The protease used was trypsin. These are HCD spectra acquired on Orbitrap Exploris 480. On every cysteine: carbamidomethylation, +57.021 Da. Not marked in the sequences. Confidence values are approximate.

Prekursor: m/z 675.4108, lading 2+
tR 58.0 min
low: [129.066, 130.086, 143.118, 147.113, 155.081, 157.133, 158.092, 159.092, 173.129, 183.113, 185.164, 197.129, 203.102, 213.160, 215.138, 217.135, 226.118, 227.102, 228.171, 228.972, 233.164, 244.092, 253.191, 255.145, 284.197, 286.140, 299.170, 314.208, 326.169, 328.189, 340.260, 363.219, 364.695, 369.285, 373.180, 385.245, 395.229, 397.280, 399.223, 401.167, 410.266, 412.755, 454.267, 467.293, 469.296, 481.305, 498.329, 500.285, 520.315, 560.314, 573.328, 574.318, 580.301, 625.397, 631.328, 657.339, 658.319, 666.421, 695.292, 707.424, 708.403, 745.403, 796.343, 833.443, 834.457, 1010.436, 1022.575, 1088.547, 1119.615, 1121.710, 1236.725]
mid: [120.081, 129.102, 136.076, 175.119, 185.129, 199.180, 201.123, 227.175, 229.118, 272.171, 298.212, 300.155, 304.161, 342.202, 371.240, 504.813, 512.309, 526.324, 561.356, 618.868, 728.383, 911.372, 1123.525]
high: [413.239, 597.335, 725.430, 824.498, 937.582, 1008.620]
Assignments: y1 +R (175.119), y2 +P (272.171), y3 +V (371.240), y4 +E (500.285), y5 +P (597.335), y6 +K (725.430), y6^2 (363.219), y7 +V (824.498), y7^2 (412.755), y8 +L (937.582), y8^2 (469.296), y9 +A (1008.620), y9^2 (504.813), y10 +I (1121.710), y10^2 (561.356), y11 +D (1236.725), y11^2 (618.868), b2 +ID (229.118), b3 +I (342.202), b4 +A (413.239), b5 +L (526.324), b6 +V (625.397), y1-NH3 (158.092), y2-NH3 (255.145), y6-H2O (707.424), y6-NH3 (708.403), b4-H2O (395.229), a2 (201.123), a3 (314.208), a4 (385.245), a5 (498.329), int. IA-CO (157.133), int. IA (185.129), int. LV-CO (185.164), int. VP (197.129), int. LV (213.160), int. PE (227.102), int. VK (228.171), int. ALV (284.197), int. IAL (298.212), int. DIA (300.155), int. PEV (326.169), int. IALV (397.280), int. VKPE (454.267)
Ranking:
* IDIALVKPEVPR [0.99]
Modified residues: none; Formula: C62H108N16O17; Theoretical neutral mass: 1348.8078 Da; Precursor error: -0.6 ppm; Share of listed intensity explained: 73%; Bonds covered: 11 of 11